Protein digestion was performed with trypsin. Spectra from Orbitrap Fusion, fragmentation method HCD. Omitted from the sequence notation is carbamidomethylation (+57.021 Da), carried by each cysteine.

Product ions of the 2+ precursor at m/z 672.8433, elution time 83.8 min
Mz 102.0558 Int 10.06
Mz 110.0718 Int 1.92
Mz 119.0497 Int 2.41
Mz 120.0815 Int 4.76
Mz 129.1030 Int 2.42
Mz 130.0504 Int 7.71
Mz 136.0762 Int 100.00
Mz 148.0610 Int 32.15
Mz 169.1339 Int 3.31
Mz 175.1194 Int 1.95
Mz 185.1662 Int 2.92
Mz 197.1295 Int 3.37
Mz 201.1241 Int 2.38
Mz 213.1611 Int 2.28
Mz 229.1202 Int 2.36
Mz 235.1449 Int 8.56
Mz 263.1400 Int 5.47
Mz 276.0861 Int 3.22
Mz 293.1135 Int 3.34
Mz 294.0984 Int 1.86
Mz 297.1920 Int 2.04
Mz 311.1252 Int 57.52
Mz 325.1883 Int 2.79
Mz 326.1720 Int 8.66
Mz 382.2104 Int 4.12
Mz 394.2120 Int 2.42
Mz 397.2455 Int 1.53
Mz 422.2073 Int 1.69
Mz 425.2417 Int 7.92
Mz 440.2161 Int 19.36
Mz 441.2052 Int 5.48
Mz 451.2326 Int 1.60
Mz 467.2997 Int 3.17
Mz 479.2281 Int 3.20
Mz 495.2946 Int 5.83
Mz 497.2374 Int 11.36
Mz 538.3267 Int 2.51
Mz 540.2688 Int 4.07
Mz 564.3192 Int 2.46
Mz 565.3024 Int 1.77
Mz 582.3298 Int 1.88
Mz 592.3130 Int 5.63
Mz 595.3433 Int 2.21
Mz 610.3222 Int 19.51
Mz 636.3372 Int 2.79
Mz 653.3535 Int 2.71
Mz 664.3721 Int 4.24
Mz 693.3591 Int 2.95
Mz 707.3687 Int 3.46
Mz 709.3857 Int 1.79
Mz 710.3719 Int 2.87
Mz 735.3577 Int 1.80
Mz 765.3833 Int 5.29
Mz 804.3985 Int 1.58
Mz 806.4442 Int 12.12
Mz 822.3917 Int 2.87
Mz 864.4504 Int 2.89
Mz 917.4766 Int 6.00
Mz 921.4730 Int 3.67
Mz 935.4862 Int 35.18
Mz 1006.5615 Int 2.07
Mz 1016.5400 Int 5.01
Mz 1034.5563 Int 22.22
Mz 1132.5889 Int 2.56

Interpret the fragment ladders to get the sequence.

Since the precursor at m/z 672.8433 has charge 2+, its neutral mass is 1343.672 Da.

y series | from C-terminus | start H2O + H+ (19.018):
y1 148.0610: +129.0432 = E
y2 311.1252: +163.0642 = Y
y 735.3577: +424.2325 = an unassigned stretch
Mass difference, last y ion to MH+: 609.32 = an unassigned stretch

b series, reading in from the N-terminus, initial value a proton (1.007):
b 325.1883: +324.1810 = an unassigned stretch
b 382.2104: +57.0221 = G
b 495.2946: +113.0842 = L/I
b 610.3222: +115.0276 = D
b 707.3687: +97.0465 = P
b 806.4442: +99.0755 = V
b 935.4862: +129.0420 = E
b 1034.5563: +99.0701 = V
From the last b ion to the whole peptide (MH+ - H2O): 292.11 = a gap that could be E + Y

From these steps alone: (324.1810 Da)GLDPVEVYE. Any L could be I.

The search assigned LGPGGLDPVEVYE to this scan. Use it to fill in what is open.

- LGPG: calculated 324.180, observed 324.1810
The peptide's calculated mass is 1343.661 Da.

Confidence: very high, 99%
Peaks accounted for: imm Y at 136.0762 | y2 at 311.1252 | b10 at 935.4862 | y1 at 148.0610 | b11 at 1034.5563 | b7 at 610.3222 | int. PGGLD at 440.2161 | b9 at 806.4442 | imm E at 102.0558 | int. LDP at 326.1720 | int. VY-CO at 235.1449 | int. LDPV at 425.2417 | y1-H2O at 130.0504 | b10-H2O at 917.4766 | b6 at 495.2946 | b7-H2O at 592.3130 | int. VY at 263.1400 | b11-H2O at 1016.5400 | b5 at 382.2104 | b8 at 707.3687 | int. PV at 197.1295 | y2-H2O at 293.1135 | int. PV-CO at 169.1339 | a6 at 467.2997 | b4 at 325.1883 | int. LD-CO at 201.1241 | int. LD at 229.1202 | a11 at 1006.5615 | a4 at 297.1920 | a7 at 582.3298 | y6 at 735.3577